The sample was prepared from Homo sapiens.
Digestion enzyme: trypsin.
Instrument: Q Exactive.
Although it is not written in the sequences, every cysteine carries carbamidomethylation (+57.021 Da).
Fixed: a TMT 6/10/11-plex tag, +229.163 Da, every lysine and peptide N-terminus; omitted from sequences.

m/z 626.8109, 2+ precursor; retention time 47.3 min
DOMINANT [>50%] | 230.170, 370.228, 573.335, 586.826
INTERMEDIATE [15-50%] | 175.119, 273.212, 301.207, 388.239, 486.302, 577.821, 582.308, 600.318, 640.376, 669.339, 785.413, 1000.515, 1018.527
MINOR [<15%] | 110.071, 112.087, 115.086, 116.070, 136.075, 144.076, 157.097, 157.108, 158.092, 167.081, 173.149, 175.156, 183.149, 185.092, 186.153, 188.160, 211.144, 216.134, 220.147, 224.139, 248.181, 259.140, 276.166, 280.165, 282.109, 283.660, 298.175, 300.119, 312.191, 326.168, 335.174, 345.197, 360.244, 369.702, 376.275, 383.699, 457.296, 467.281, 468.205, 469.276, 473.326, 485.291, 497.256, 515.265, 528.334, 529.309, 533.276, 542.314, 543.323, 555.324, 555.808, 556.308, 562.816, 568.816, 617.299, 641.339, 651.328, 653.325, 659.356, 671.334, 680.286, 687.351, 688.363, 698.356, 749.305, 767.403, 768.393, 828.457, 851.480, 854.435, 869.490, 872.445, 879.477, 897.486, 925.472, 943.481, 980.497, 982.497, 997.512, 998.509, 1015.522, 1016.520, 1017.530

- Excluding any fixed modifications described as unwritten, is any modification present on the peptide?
  Yes - phosphorylation on S2.

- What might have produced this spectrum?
  AS[+79.9663]PDSPLTR - 99%

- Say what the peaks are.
  R-NH3 immonium 112.087, int. SP-CO 157.097, y1-H2O 157.108, y1-NH3 158.092, int. SP-H2O 167.081, y1 175.119, int. PL-CO 183.149, int. SP 185.092, int. PL 211.144, cleaved tag 230.170, y2-NH3 259.140, a1 273.212, y2 276.166, int. SPL-H2O 280.165, int. PDS-H2O 282.109, int. SPL 298.175, int. PDS 300.119, b1 301.207, int. PLT 312.191, b2-H3PO4 370.228, b3-H3PO4 467.281, b2 468.205, y4-NH3 469.276, y4 486.302, y5-H2O 555.324, y5-NH3 556.308, y5 573.335, precursor-H3PO4++ 577.821, b4-H3PO4 582.308, b5-H3PO4 669.339, y6-NH3 671.334, b4 680.286, y6 688.363, b5-H2O 749.305, y7-H2O 767.403, y7-NH3 768.393, y7 785.413, y8-H3PO4 854.435, b7-H3PO4 879.477

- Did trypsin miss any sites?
  It has none.

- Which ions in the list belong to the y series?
  y1, y2, y4, y5, y6 and y7.